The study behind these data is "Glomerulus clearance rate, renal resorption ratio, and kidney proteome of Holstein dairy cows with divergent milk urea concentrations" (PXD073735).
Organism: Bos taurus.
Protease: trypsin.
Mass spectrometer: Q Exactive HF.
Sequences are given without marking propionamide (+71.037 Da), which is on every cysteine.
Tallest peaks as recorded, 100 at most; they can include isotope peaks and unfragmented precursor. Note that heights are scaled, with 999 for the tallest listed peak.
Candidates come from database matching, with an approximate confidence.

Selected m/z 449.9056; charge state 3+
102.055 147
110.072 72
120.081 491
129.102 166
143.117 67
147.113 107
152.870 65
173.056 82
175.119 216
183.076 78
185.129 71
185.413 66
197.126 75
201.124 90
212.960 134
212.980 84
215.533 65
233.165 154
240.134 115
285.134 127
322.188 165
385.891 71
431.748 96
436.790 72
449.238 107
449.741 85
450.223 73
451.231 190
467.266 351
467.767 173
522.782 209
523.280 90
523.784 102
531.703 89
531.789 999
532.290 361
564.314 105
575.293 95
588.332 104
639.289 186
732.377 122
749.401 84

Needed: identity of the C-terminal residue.
Arginine (R).

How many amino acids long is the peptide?
Peptide length = 12 residues.

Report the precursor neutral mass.
1346.695 Da, calculated as (m/z − 1.00728) × 3.

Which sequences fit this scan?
{"DGIEALSSRPFR": "99%"}

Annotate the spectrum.
175.119 is y1, 322.188 is y2, 749.401 is y6, 431.748 is y7²⁺, 467.266 is y8²⁺, 531.789 is y9²⁺, 588.332 is y10²⁺, 173.056 is b2, 732.377 is y6-NH3, 522.782 is y9-H2O²⁺, 185.129 is int AL, 201.124 is int LS, 102.055 is E immonium, 120.081 is F immonium, 467.767 is y8²⁺ M+1, 523.280 is y9-H2O²⁺ M+1, 523.784 is y9-H2O²⁺ M+2, 532.290 is y9²⁺ M+1

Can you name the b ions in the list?
b2.

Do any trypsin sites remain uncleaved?
No site was missed.

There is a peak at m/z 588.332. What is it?
At m/z 588.332 the ion is y10²⁺, which denotes the last 10 residues (IEALSSRPFR), charge 2+.